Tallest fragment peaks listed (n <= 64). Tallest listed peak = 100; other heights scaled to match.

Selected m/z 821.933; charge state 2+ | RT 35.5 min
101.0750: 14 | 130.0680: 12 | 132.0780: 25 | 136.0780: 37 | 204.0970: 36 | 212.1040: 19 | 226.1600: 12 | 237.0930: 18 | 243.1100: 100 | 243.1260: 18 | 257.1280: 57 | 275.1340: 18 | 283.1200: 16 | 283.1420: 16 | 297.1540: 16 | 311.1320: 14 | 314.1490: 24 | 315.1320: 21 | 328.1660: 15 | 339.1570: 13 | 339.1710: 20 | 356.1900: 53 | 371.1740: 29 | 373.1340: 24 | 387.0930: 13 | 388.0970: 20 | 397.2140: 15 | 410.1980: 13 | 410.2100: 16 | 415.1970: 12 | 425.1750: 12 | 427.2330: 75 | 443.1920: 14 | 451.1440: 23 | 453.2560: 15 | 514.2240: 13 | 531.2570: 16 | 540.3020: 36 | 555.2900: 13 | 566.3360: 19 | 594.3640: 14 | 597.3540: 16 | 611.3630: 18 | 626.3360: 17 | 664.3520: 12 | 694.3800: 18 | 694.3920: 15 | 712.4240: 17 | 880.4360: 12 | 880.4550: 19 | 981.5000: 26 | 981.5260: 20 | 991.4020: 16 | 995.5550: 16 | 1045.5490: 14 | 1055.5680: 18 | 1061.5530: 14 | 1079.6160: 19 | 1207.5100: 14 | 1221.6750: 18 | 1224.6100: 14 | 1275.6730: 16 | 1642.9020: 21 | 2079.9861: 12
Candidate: NQLALATWTIQGAANA
Assignment confidence: 0.99
Not ruled out: none
Modified residues: none | Matched intensity: 42% | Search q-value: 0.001 | Source protein: Transferrin receptor protein 1 (TFRC, P02786) | Protein positions: 733-748 | Organism: Homo sapiens | Neutral mass: 1641.851 Da | Stretches of unproven order: N1-Q2, W8-I10, Q11-A13, N15-A16
Peak identities: {"y2": 204.10, "b2": 243.11, "y3-H2O": 257.13, "y3": 275.13, "int GAAN": 314.15, "y4-H2O": 328.17, "b3-NH3": 339.17, "b3": 356.19, "b4-NH3": 410.20, "b4": 427.23, "y6-NH3": 514.22, "y6": 531.26, "b5": 540.30, "b6": 611.36, "b7-H2O": 694.39, "b7": 712.42, "b8-H2O": 880.46, "b9-H2O": 981.53}

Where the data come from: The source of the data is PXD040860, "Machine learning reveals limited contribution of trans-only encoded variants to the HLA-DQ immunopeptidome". Sample: Homo sapiens. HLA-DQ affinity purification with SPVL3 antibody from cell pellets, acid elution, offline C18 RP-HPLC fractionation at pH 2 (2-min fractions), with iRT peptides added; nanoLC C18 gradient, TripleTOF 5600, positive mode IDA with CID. Sample details: run type: fraction series; strain: IHW09072; material: HLA-homozygous B lymphoblastoid cells; medium: RPMI with 15% fetal bovine serum and sodium pyruvate; extract: HLA-DQ-bound peptides (SPVL3 antibody affinity eluate); fraction: RP-HPLC fraction 24. Keep in mind that nobody digested this sample with a protease before measuring it. Data were collected on TripleTOF 5600.